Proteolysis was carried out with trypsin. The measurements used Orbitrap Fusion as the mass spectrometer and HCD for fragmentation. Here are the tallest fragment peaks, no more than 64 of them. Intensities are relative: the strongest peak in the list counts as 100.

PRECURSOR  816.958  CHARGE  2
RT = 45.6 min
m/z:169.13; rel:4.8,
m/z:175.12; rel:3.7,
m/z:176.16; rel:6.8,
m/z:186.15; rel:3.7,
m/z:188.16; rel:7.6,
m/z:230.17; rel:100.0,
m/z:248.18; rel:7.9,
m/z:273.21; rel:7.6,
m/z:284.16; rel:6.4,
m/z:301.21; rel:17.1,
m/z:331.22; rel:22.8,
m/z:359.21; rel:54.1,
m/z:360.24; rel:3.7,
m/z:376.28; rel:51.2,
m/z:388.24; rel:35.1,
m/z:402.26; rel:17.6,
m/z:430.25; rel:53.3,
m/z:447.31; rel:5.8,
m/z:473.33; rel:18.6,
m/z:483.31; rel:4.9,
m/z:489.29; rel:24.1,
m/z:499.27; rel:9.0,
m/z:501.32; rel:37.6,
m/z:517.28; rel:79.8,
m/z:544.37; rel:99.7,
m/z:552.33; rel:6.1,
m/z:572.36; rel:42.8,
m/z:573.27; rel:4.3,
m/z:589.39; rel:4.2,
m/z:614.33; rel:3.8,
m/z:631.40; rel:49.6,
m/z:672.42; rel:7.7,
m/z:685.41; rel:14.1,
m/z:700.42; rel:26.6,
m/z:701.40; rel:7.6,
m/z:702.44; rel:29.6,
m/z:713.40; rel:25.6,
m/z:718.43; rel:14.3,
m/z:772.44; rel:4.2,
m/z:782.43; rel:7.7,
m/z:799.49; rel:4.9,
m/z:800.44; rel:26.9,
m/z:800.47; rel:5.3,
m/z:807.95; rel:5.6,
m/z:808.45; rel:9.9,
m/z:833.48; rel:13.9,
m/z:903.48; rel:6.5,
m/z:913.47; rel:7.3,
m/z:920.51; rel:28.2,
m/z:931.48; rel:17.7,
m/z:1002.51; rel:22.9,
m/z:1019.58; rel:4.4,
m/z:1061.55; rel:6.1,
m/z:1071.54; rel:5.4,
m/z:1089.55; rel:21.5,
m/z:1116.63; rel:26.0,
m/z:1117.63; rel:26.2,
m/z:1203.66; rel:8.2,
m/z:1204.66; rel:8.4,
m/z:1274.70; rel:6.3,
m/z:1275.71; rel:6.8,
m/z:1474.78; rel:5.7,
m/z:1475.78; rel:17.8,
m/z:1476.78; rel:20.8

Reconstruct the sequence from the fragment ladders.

Given a precursor m/z of 816.958 and a charge of 2+, the neutral mass equals 1631.901 Da.

The y ions, taken from the C-terminus, build up from water plus a proton (19.018):
y1 376.28: +357.26 = K(+229.16)
y2 447.31: +71.03 = A
y3 544.37: +97.06 = P
y4 631.40: +87.03 = S
y5 702.44: +71.04 = A
y6 833.48: +131.04 = M
y7 920.51: +87.03 = S
y8 1019.58: +99.07 = V
y9 1116.63: +97.05 = P
y10 1203.66: +87.03 = S
y11 1274.70: +71.04 = A
MH+ - last y ion: 358.21 = E with the terminal +229.16

b-ion ladder, read starting at the N-terminus, from a single proton (1.007):
b1 359.21: +358.20 = E with the terminal +229.16
b2 430.25: +71.04 = A
b3 517.28: +87.03 = S
b4 614.33: +97.05 = P
b5 713.40: +99.07 = V
b6 800.44: +87.04 = S
b7 931.48: +131.04 = M
b8 1002.51: +71.03 = A
b9 1089.55: +87.04 = S
From the final b ion to the full peptide (MH+, water subtracted): 525.35 = a gap that this step does not resolve

(tmt)-EASPVSMASPAK(tmt), calculated mass 1631.896 Da, is the peptide that was matched.

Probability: 0.99
Marked peaks: 376.28 is y1; 447.31 is y2; 544.37 is y3; 631.40 is y4; 702.44 is y5; 833.48 is y6; 920.51 is y7; 1019.58 is y8; 1116.63 is y9; 1203.66 is y10; 1274.70 is y11; 359.21 is b1; 430.25 is b2; 517.28 is b3; 614.33 is b4; 713.40 is b5; 800.44 is b6; 931.48 is b7; 1002.51 is b8; 1089.55 is b9; 685.41 is y5-NH3; 903.48 is y7-NH3; 499.27 is b3-H2O; 782.43 is b6-H2O; 913.47 is b7-H2O; 1071.54 is b9-H2O; 331.22 is a1; 402.26 is a2; 489.29 is a3; 772.44 is a6; 1061.55 is a9; 807.95 is precursor-H2O^2; 284.16 is internal-SPV; 573.27 is internal-PVSMAS; 230.17 is intact tag; 808.45 is precursor-H2O^2 isotope; 1117.63 is y9 isotope; 1204.66 is y10 isotope; 1275.71 is y11 isotope